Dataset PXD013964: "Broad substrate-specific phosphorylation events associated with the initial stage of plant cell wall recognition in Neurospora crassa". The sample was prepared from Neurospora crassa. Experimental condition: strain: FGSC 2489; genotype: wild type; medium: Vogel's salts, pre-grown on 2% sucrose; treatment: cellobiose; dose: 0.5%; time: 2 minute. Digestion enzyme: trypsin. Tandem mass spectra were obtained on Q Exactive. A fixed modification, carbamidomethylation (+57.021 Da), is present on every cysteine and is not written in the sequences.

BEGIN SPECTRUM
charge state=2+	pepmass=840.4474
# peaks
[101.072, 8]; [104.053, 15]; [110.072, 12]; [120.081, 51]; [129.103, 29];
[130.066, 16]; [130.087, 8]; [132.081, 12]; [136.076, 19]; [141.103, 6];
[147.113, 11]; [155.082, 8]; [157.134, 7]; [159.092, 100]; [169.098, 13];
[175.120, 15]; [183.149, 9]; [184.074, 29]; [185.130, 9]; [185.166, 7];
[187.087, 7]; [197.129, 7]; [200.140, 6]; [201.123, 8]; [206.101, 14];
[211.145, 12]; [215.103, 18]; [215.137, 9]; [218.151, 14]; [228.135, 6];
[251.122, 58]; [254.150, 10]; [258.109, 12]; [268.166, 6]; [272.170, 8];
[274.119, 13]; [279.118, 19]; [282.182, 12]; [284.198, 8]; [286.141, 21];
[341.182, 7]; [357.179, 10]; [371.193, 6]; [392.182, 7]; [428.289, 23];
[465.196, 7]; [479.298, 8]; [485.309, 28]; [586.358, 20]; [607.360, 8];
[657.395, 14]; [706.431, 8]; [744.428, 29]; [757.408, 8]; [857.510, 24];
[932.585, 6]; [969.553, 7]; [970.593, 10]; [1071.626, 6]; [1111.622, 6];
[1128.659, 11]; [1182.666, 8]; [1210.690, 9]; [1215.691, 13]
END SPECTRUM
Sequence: MFWSGTLLSATGPLAK (confidence 0.99)
Mods: none
Formula: C78H122N18O21S
Precursor error: +3.0 ppm
Explained intensity: 62%
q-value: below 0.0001
Taxon: Neurospora crassa
Precursor neutral mass: 1678.880 Da
Assigned peaks: 104.053 (imm M), 120.081 (imm F), 129.103 (y1-18), 130.087 (y1-17), 147.113 (y1), 155.082 (internal GP), 157.134 (internal LA-28), 159.092 (imm W), 183.149 (internal PL-28), 185.130 (internal LA), 200.140 (y2-18), 201.123 (y2-17), 211.145 (internal PL), 218.151 (y2), 251.122 (a2), 268.166 (internal GPL), 274.119 (internal WS), 279.118 (b2), 282.182 (internal PLA), 428.289 (y4), 465.196 (b3), 485.309 (y5), 586.358 (y6), 657.395 (y7), 744.428 (y8), 857.510 (y9), 970.593 (y10), 1111.622 (y12-17), 1128.659 (y12), 1215.691 (y13)